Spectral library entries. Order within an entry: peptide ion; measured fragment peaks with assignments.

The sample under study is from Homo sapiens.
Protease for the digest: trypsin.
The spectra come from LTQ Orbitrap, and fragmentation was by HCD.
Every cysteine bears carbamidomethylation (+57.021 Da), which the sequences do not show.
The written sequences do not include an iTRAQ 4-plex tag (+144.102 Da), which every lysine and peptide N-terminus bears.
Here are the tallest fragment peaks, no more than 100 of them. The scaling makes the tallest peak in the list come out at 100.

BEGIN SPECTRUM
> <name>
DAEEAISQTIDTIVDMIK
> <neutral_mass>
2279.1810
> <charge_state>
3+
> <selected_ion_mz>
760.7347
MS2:
101.087, int 5
103.054, int 29
108.628, int 5
110.071, int 9
110.096, int 5
119.049, int 6
120.081, int 65
129.065, int 6
130.049, int 6
130.064, int 14
132.081, int 18
136.076, int 48
136.682, int 4
141.065, int 6
143.117, int 7
145.108, int 13 "tag ion"
145.360, int 5
148.890, int 16
153.065, int 6
155.081, int 6
166.085, int 5
167.081, int 10
167.092, int 7
169.060, int 5
169.097, int 7
169.133, int 6
171.076, int 7
173.519, int 10
175.118, int 5
181.060, int 6
183.112, int 8
185.091, int 4
187.143, int 8
195.076, int 8
197.127, int 8
199.071, int 5
201.122, int 6
212.103, int 6
213.086, int 4
215.139, int 5
229.118, int 5
240.133, int 5
245.129, int 5
246.192, int 9
252.096, int 5
255.108, int 5
274.187, int 5 "y(1)-NH3"
280.917, int 4
291.215, int 100 "y(1)"
299.134, int 5
337.112, int 4
359.205, int 6
362.253, int 10
373.217, int 4
378.245, int 5
388.270, int 14
390.285, int 5
402.246, int 8
404.298, int 49 "y(2)"
414.282, int 5
418.207, int 6
428.723, int 5
428.763, int 10
428.811, int 10
428.847, int 9
428.876, int 7
437.763, int 7
453.228, int 5
460.217, int 9 "b(3)"
473.286, int 7 "y(7)-H2O^2"
515.329, int 9
535.339, int 26 "y(3)"
561.261, int 4 "a(4)"
565.275, int 7
589.257, int 25 "b(4)"
601.293, int 4
619.688, int 5
634.314, int 5
645.333, int 8
645.439, int 7
650.367, int 26 "y(4)"
660.296, int 47 "b(5)"
664.345, int 10
697.109, int 5
749.436, int 30 "y(5)"
764.403, int 5
773.379, int 35 "b(6)"
829.557, int 6
842.395, int 5 "b(7)-H2O"
859.472, int 5
886.776, int 4
909.721, int 5
966.505, int 5 "y(16)-H2O^2"
1072.648, int 5
1115.701, int 5
1355.690, int 5
1681.906, int 5
1716.895, int 5
1736.167, int 6
1738.451, int 5
END SPECTRUM
Assignment confidence: 99%

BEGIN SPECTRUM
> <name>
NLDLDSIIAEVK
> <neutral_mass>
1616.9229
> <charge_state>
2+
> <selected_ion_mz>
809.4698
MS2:
101.088, int 2
103.054, int 1
120.081, int 4
132.081, int 1
141.102, int 2
145.108, int 15 "tag ion"
145.114, int 4
155.118, int 1
167.082, int 1
169.097, int 2
173.128, int 1 "internal SI-CO"
173.520, int 1
175.119, int 1
183.113, int 3 "internal SI-H2O"
201.087, int 1 "internal AE"
201.124, int 5 "internal SI"
211.108, int 2
214.131, int 1
229.118, int 2 "internal LD"
230.199, int 1
231.159, int 3 "a(1)"
246.194, int 4
259.153, int 12 "b(1)"
274.189, int 2 "y(1)-NH3"
284.124, int 2
291.216, int 53 "y(1)"
296.197, int 1
298.139, int 2
301.200, int 2
344.243, int 2 "a(2)"
372.238, int 8 "b(2)"
388.267, int 1
389.262, int 3
390.284, int 70 "y(2)"
398.253, int 1
470.237, int 3 "b(3)-NH3"
486.265, int 1
487.265, int 100 "b(3)"
501.316, int 18 "y(3)-H2O"
519.327, int 13 "y(3)"
554.343, int 1
572.355, int 3 "y(4)-H2O"
590.364, int 33 "y(4)"
600.349, int 11 "b(4)"
697.366, int 1 "b(5)-H2O"
698.352, int 1 "b(5)-NH3"
703.448, int 24 "y(5)"
715.376, int 27 "b(5)"
784.398, int 8 "b(6)-H2O"
800.462, int 3 "precursor-H2O^2"
802.406, int 7 "b(6)"
816.530, int 3 "y(6)"
897.481, int 4 "b(7)-H2O"
903.563, int 5 "y(7)"
915.489, int 2 "b(7)"
1018.589, int 2 "y(8)"
1028.576, int 1 "b(8)"
1131.672, int 1 "y(9)"
END SPECTRUM
Assignment confidence: 99%